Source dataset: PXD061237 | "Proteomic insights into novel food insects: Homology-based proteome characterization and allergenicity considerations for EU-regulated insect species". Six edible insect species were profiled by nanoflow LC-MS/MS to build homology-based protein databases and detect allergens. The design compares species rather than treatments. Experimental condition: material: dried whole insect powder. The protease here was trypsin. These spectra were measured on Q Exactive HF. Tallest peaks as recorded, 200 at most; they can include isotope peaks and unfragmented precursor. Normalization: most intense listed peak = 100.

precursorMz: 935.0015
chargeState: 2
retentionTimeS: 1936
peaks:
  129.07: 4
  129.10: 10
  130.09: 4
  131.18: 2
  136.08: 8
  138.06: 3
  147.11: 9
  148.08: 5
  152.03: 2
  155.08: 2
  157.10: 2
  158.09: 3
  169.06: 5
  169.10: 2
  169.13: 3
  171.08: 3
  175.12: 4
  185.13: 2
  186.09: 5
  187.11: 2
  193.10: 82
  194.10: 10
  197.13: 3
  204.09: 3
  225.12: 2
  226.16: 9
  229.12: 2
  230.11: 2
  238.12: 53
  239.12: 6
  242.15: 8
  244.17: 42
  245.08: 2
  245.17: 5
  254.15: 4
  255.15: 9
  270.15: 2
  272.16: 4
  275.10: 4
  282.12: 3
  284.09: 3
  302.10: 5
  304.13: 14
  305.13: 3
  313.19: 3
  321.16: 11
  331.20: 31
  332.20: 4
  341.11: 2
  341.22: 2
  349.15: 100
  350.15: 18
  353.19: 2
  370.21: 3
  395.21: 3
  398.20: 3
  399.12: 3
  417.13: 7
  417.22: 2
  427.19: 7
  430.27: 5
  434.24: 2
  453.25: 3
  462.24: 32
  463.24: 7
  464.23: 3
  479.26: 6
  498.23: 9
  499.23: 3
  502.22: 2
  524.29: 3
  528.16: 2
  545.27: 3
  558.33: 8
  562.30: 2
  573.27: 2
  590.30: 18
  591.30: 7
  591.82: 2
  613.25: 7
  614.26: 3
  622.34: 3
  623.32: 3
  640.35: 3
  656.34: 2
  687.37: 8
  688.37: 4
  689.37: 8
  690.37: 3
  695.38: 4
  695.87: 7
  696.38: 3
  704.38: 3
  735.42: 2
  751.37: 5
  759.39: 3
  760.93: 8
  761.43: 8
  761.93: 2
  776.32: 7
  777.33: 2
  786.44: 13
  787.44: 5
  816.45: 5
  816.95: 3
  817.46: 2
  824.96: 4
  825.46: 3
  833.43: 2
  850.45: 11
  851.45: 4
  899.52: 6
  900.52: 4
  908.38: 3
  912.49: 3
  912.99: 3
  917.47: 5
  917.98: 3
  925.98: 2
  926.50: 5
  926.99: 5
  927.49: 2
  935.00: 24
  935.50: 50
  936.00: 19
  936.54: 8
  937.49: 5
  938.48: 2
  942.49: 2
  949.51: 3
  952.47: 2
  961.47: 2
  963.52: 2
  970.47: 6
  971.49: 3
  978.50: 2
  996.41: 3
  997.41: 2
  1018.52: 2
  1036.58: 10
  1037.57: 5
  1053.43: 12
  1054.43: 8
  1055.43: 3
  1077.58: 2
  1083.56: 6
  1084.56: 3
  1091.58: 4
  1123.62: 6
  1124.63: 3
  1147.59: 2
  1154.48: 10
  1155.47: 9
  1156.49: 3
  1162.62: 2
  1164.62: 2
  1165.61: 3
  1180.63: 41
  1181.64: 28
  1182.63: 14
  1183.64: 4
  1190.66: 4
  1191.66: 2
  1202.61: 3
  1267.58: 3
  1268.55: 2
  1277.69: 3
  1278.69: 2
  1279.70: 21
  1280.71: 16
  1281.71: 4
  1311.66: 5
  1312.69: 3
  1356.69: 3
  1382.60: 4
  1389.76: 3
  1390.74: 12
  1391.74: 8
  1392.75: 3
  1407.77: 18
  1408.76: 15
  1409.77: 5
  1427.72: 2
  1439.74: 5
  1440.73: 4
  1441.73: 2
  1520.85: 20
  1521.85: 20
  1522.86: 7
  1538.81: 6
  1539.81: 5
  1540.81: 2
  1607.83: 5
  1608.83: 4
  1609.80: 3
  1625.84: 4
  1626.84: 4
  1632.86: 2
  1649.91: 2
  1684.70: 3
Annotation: 349.15 [b2]; 193.10 [a1]; 935.50 [parent^2 13C]; 244.17 [y2]; 1180.63 [y11]; 462.24 [b3]; 331.20 [y3]; 1181.64 [y11 13C]; 935.00 [parent^2]; 1279.70 [y12]; 1520.85 [y14]; 1521.85 [y14 13C]; 936.00 [parent^2 13C2]; 590.30 [b4]; 350.15 [b2 13C]; 1407.77 [y13]; 1280.71 [y12 13C]; 1408.76 [y13 13C]; 1182.63 [y11 13C2]; 786.44 [y7]; 1390.74 [y13-NH3]; 321.16 [a2]; 129.10 [y1-H2O]; 1036.58 [y9]; 194.10 [a1 13C]; 147.11 [y1]; 226.16 [y2-H2O]; 687.37 [y6]; 761.43 [y14^2 13C]; 242.15 [internal QI]; 689.37 [b5]; 760.93 [y14^2]; 558.33 [y5]; 1391.74 [y13-NH3 13C]; 136.08 [Y immonium]; 1522.86 [y14 13C2]; 695.87 [y13-NH3^2]; 591.30 [b4 13C]; 463.24 [b3 13C]; 1123.62 [y10]; 970.47 [b8]; 1083.56 [b9]; 899.52 [y8]; 479.26 [internal HIVE]; 1538.81 [b13]; 1539.81 [b13 13C]; 1409.77 [y13 13C2]; 1311.66 [b11]; 1607.83 [b14-H2O]; 787.44 [y7 13C]; 816.45 [y15-NH3^2]; 245.17 [y2 13C]; 430.27 [y4]; 1037.57 [y9 13C]; 1439.74 [b12]; 332.20 [y3 13C]; 688.37 [y6 13C]; 1183.64 [y11 13C3]; 1625.84 [b14]; 130.09 [y1-NH3]; 1440.73 [b12 13C]; 1608.83 [b14-H2O 13C]; 1626.84 [b14 13C]; 1281.71 [y12 13C2]; 900.52 [y8 13C]; 824.96 [y15^2]; 695.38 [y13-H2O^2]; 1389.76 [y13-H2O]; 690.37 [b5 13C]; 1124.63 [y10 13C]; 704.38 [y13^2]; 816.95 [y15-NH3^2 13C]; 696.38 [y13-NH3^2 13C]; 1392.75 [y13-NH3 13C2]; 395.21 [internal GSHI]; 640.35 [y12^2]; 1084.56 [b9 13C]; 825.46 [y15^2 13C]; 370.21 [internal QIQ]; 313.19 [y3-H2O]; 282.12 [internal GSH]; 1165.61 [b10-NH3]; 229.12 [internal VE]; 591.82 [b10^2]; 952.47 [b8-H2O]; 573.27 [b4-NH3]; 1164.62 [b10-H2O]; 187.11 [internal VS]; 157.10 [internal VG]; 562.30 [a4]; 656.34 [b11^2]; 1540.81 [b13 13C2]; 341.22 [internal IQV]; 1162.62 [y11-H2O]; 833.43 [b7]; 434.24 [a3]; 817.46 [y15-NH3^2 13C2]; 942.49 [a8]; 1441.73 [b12 13C2]; 169.10 [internal VS-H2O]; 761.93 [y14^2 13C2]
Assignment: [Carbamidomethyl]-YQIQVGSHIVEQVSPK, 85%
Chemical formula: C83H133N23O26
Calculated monoisotopic mass: 1867.9792 Da
Share of listed intensity explained: 70%
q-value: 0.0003
Residues whose order the peaks leave open: none